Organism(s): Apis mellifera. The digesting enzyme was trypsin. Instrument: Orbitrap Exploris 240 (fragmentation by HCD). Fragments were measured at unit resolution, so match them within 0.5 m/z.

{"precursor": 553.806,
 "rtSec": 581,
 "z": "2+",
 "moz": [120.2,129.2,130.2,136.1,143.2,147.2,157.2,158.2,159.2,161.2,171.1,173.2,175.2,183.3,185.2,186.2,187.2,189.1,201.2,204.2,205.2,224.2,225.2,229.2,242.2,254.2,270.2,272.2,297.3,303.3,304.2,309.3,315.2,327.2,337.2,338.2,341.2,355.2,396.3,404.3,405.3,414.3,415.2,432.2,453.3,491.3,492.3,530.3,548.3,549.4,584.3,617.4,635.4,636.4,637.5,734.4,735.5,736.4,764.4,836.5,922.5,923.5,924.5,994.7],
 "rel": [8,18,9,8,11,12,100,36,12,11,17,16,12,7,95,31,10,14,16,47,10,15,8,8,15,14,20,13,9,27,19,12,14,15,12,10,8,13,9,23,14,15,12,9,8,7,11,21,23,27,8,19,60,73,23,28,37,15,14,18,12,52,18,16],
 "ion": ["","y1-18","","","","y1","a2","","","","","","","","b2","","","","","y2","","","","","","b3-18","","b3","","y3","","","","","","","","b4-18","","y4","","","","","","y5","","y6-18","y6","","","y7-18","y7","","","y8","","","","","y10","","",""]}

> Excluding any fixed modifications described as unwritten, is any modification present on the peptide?
No modifications to list.

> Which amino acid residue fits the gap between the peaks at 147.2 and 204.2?
The spacing of 57.0 matches glycine (G), whose residue mass is 57.0.

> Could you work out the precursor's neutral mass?
1105.597 Da. Working: subtract the proton mass 1.00728 from the m/z, then multiply by 2.

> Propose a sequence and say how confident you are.
LASTVSGSTVGK
Est. probability: 99%

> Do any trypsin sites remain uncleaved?
No, none.

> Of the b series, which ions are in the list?
b2 and b3.